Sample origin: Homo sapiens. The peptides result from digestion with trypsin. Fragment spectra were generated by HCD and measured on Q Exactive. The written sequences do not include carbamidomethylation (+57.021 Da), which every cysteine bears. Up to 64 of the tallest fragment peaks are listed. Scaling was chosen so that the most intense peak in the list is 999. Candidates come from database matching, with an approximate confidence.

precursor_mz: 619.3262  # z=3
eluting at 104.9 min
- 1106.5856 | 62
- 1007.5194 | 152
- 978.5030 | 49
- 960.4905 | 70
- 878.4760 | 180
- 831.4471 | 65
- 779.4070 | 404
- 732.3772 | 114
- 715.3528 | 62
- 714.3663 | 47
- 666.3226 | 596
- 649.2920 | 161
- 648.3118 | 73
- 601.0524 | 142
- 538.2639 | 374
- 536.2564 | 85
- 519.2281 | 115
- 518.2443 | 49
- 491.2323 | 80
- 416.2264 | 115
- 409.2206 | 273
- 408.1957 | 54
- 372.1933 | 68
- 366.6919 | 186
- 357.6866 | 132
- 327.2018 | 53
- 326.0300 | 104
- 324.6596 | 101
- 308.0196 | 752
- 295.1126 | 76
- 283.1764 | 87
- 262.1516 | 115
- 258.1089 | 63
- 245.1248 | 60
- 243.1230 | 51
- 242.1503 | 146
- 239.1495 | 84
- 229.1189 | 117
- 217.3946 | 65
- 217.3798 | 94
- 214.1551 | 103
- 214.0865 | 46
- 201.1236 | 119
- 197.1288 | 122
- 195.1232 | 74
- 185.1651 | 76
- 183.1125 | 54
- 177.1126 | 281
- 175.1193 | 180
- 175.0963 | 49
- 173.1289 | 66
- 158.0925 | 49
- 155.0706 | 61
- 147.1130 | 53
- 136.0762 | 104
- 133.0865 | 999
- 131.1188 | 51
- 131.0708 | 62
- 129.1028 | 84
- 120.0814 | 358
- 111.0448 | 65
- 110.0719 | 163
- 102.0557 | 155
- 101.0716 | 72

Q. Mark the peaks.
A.
101.0716	a1
102.0557	imm(E)
120.0814	imm(F)
158.0925	y1-NH3
173.1289	int(TV-CO)
175.1193	y1
183.1125	int(TV-H2O)
201.1236	int(TV)
214.1551	a2
229.1189	int(VE)
242.1503	b2
245.1248	y2-NH3
258.1089	int(QE)
262.1516	y2
295.1126	int(FM(ox))
324.6596	y5-H2O 2+
372.1933	b3-NH3
408.1957	int(IFM(ox))
409.2206	y3
518.2443	b4-H2O
519.2281	b4-NH3
536.2564	b4
538.2639	y4
648.3118	y5-H2O
649.2920	y5-NH3
666.3226	y5
732.3772	b6-H2O
779.4070	y6
831.4471	b7-H2O
878.4760	y7
960.4905	b8-H2O
978.5030	b8
1007.5194	y8
1106.5856	y9

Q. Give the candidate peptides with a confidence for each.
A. QIFM(ox)LTVEVLQEFSR (99%)

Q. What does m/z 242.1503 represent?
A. m/z 242.1503 is identified as b2, representing the first 2 residues (QI), charge 1+.